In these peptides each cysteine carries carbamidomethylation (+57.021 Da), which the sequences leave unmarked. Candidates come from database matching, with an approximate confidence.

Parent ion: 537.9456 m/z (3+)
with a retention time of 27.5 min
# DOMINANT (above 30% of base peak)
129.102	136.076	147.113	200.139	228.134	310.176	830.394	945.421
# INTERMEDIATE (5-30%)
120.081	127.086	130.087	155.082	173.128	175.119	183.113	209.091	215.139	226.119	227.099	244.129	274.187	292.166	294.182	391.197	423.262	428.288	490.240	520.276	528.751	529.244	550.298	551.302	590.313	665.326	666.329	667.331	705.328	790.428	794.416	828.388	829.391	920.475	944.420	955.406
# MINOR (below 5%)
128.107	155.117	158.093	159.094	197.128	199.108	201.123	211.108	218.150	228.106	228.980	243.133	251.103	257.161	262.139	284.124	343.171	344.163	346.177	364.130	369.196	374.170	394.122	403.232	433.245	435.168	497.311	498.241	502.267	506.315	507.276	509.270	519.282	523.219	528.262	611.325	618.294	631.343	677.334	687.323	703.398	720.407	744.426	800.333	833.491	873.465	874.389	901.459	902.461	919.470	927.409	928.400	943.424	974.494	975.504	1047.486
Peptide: RDAFQSINDHPLAK 90%
Mods: none
Theoretical neutral mass: 1610.8165 Da
Bond coverage: 9 of 13
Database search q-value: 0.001
Peak assignments: 129.10 y1-H2O, 200.14 y2-H2O, 147.11 y1, 130.09 y1-NH3, 120.08 imm(F), 490.24 b4, 428.29 y4, 705.33 b6, 794.42 y7, 618.29 b5, 201.12 y2-NH3, 343.17 b3, 218.15 y2, 687.32 b6-H2O, 1047.49 b9, 677.33 a6, 344.16 b6-H2O 2+

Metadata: Conditions of this sample: organism: Metallosphaera javensis; material: whole cells; treatment: none (host monoculture). Enzyme used for proteolysis: trypsin. Fragmentation: HCD; instrument: Orbitrap Exploris 480.